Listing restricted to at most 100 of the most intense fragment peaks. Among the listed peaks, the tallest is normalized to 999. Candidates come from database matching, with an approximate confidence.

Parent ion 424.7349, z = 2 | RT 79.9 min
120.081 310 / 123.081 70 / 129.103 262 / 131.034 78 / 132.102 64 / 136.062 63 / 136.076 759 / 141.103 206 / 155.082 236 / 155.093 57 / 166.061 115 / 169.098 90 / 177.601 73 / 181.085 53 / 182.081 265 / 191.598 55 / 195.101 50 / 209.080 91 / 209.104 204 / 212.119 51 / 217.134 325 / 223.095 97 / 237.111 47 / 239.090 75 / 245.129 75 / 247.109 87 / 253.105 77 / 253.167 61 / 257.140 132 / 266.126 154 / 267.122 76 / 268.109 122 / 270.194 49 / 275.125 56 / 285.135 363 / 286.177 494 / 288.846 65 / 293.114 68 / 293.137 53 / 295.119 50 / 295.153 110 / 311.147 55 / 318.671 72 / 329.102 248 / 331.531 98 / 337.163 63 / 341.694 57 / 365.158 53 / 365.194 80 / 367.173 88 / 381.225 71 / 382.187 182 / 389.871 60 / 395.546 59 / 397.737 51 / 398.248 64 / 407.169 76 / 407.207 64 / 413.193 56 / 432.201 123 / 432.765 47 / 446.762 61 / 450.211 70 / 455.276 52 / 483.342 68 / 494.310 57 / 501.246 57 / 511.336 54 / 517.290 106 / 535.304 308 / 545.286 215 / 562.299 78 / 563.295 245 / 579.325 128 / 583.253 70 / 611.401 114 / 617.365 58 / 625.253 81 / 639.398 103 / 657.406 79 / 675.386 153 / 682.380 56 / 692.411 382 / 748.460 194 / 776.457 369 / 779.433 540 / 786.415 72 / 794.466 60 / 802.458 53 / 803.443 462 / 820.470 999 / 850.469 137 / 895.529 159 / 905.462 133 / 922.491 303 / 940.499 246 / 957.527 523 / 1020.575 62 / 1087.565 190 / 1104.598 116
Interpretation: HAGPSLPGL - 90%
Elemental formula: C38H61N11O11; Error: +0.1 ppm; Intensity explained: 13%; Bonds covered: 5 of 8; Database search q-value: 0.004
What each peak is: 132.102 [y1+] | 209.104 [b2+] | 266.126 [b3+] | 286.177 [y3+] | 432.201 [b5-H2O+] | 450.211 [b5+] | 535.304 [a6+] | 545.286 [b6-H2O+] | 563.295 [b6+]

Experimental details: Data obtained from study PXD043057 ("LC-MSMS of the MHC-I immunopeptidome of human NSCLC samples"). The specimen is from Homo sapiens. Conditions of this sample: material: lung tumor tissue; clinical group: non-small cell lung carcinoma; extract: MHC class I immunoprecipitation (W6/32), eluted peptides. Data were acquired on peptides that had not been treated with a protease. For these measurements the instrument was orbitrap.